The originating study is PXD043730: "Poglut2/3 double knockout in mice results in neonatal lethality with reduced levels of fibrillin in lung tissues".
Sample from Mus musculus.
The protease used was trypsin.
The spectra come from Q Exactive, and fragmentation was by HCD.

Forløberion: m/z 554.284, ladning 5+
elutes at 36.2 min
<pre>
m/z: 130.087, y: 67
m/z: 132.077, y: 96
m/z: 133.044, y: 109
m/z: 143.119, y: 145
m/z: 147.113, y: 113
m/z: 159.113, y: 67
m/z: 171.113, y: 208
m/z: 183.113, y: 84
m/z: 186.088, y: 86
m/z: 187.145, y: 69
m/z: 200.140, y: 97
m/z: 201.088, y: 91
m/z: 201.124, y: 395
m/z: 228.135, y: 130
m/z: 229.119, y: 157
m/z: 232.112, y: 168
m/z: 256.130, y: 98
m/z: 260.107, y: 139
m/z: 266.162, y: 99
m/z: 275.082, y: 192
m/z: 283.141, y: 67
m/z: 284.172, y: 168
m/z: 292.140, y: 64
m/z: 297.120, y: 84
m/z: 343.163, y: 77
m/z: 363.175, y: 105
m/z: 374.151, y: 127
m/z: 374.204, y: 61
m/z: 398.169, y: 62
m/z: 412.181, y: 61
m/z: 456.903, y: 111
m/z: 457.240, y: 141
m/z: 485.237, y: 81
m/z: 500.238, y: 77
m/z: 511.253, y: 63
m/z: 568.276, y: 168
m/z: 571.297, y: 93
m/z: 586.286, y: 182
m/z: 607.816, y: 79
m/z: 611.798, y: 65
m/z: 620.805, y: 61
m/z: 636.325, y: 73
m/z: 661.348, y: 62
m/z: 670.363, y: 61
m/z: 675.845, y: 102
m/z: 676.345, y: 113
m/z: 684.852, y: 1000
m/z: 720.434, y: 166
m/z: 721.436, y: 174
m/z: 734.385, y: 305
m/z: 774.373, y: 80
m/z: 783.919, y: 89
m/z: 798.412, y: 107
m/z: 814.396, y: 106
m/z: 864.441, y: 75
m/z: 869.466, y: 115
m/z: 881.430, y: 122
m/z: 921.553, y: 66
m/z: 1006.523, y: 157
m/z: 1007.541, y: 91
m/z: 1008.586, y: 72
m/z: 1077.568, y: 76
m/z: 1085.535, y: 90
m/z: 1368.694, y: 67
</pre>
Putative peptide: VAEGQTLDLNC[Carbamidomethyl]VVPGHAHAQVTWHK (confidence 99%)
PTMs: carbamidomethylation on C11
Formula: C121H187N37O36S
Matched intensity: 77%
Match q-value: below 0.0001
From protein: Basement membrane-specific heparan sulfate proteoglycan core protein (Hspg2, Q05793)
Residues: 2063-2087
Neutral mass: 2766.384 Da
Order not shown by the fragments: V1-A2, E3-Q5, L7-D8, L9-C11, A19-Q20, T22-W23
Interpreted peaks:
m/z 147.113: y1
m/z 284.172: y2
m/z 571.297: y4
m/z 670.363: y5
m/z 869.466: y7
m/z 1006.523: y8
m/z 1077.568: y9
m/z 607.816: y10^2
m/z 636.325: y11^2
m/z 1368.694: y12
m/z 684.852: y12^2
m/z 456.903: y12^3
m/z 734.385: y13^2
m/z 783.919: y14^2
m/z 171.113: b2
m/z 485.237: b5
m/z 586.286: b6
m/z 814.396: b8
m/z 881.430: b17^2
m/z 130.087: y1-NH3
m/z 266.162: y2-H2O
m/z 675.845: y12-H2O^2
m/z 676.345: y12-NH3^2
m/z 568.276: b6-H2O
m/z 143.119: a2
m/z 457.240: a5
m/z 183.113: internal-VT-H2O
m/z 186.088: internal-GQ
m/z 200.140: internal-LN-CO
m/z 201.088: internal-AE
m/z 201.124: internal-VT
m/z 228.135: internal-LN
m/z 229.119: internal-LD
m/z 232.112: internal-C[Carbamidomethyl]V-CO
m/z 260.107: internal-C[Carbamidomethyl]V
m/z 275.082: internal-NC[Carbamidomethyl]
m/z 292.140: internal-PGH
m/z 343.163: internal-DLN
m/z 363.175: internal-PGHA
m/z 374.151: internal-NC[Carbamidomethyl]V
m/z 500.238: internal-PGHAH
m/z 133.044: Imm-C(cam)